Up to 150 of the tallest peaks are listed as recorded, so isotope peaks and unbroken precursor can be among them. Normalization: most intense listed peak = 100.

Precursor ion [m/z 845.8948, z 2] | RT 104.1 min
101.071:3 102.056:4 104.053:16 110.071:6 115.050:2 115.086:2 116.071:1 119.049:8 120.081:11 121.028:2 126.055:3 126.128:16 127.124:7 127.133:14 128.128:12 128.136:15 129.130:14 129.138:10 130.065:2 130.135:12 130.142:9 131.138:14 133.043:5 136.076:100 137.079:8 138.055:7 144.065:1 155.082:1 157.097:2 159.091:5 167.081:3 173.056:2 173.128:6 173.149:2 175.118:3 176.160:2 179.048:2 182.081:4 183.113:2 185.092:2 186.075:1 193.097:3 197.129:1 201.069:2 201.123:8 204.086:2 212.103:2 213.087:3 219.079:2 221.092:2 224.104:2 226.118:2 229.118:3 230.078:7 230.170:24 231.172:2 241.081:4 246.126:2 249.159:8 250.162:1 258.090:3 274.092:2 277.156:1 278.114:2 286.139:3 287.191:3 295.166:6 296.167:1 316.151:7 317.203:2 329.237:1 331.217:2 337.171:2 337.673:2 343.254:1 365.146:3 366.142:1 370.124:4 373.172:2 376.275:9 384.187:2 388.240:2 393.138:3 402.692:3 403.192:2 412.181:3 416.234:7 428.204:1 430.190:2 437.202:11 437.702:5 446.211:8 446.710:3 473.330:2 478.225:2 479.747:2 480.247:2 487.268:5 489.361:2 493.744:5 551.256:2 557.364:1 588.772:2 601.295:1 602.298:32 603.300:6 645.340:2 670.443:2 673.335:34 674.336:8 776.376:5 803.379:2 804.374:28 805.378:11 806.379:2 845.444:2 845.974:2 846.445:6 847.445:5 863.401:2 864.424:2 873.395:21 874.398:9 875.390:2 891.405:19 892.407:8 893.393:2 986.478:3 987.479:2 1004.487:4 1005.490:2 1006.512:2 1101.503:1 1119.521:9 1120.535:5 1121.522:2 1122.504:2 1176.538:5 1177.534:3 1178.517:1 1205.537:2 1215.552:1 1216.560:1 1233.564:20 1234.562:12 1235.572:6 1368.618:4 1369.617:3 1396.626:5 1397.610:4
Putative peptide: (+229.16)-GEADAMSLDGGYLY
Posterior probability: 0.50
Other candidates: (+229.16)-GEADAMSLDGGYIY 0.50
Mass alone cannot separate the I and L versions.
Precursor neutral mass: 1689.775 Da
Matched peaks under the best match: imm E (102.056), imm M (104.053), internal GG (115.050), reporter ion (126.128), reporter ion (127.124), reporter ion (127.133), reporter ion (128.128), reporter ion (128.136), reporter ion (129.130), reporter ion (129.138), reporter ion (130.135), reporter ion (130.142), reporter ion (131.138), imm Y (136.076), imm Y iso1 (137.079), internal DG (173.056), internal SL-CO (173.128), y1 (182.081), internal SL-H2O (183.113), internal GY-CO (193.097), internal MS-H2O (201.069), internal SL (201.123), internal MS (219.079), internal GY (221.092), internal LD (229.118), internal DGG (230.078), tag ion (230.170), tag ion iso1 (231.172), y2-H2O (277.156), internal GGY (278.114), internal LDG (286.139), b1 (287.191), y2 (295.166), y2 iso1 (296.167), internal SLD (316.151), internal SLDG (373.172), a2 (388.240), internal DGGY (393.138), b2 (416.234), b3 (487.268), b4 (602.298), b4 iso1 (603.300), a5 (645.340), b5 (673.335), b5 iso1 (674.336), a6 (776.376), b6 (804.374), b6 iso1 (805.378), b6 iso2 (806.379), b7-H2O (873.395), b7-H2O iso1 (874.398), b7 (891.405), b7 iso1 (892.407), b8-H2O (986.478), b8-H2O iso1 (987.479), b8 (1004.487), b8 iso1 (1005.490), b9-H2O (1101.503), b9 (1119.521), b10 (1176.538), b10 iso1 (1177.534), b11-H2O (1215.552), b11-H2O iso1 (1216.560), b11 (1233.564), b11 iso1 (1234.562), b11 iso2 (1235.572), b12 (1396.626)

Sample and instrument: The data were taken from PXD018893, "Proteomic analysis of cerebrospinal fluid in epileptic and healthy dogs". In terms of species, the sample is from Canis lupus familiaris. The digestion used trypsin. Instrument = Q Exactive Plus.